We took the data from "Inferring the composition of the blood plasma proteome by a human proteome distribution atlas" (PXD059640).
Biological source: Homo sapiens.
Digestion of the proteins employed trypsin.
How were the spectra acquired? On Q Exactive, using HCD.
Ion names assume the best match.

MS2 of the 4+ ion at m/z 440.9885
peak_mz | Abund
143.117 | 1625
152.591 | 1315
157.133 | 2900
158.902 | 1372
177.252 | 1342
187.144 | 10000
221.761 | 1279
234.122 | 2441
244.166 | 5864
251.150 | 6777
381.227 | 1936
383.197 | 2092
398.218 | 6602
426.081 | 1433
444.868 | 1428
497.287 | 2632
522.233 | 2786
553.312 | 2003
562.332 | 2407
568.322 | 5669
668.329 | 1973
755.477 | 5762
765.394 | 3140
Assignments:
- y2 +PK, 244.166
- y3 +H, 381.227
- y5 +TA, 553.312
- y6 +D, 668.329
- y7 +P, 765.394
- y7^2, 383.197
- b2 +LH, 251.150
- b3 +F, 398.218
- b4 +V, 497.287
- b5 +A, 568.322
- internal PDTAH, 522.233
Peptide candidates: {"LHFVAVTLDPDTAHPK": 0.99}
Formula: C81H125N21O23
Monoisotopic mass: 1759.9257 Da
Mass error: -0.5 ppm
Intensity explained: 55%
Cleavages seen: 9 of 15
Protein match: Erythroid membrane-associated protein (ERMAP, Q96PL5)
Protein positions: 235-250
Protein's organism: Homo sapiens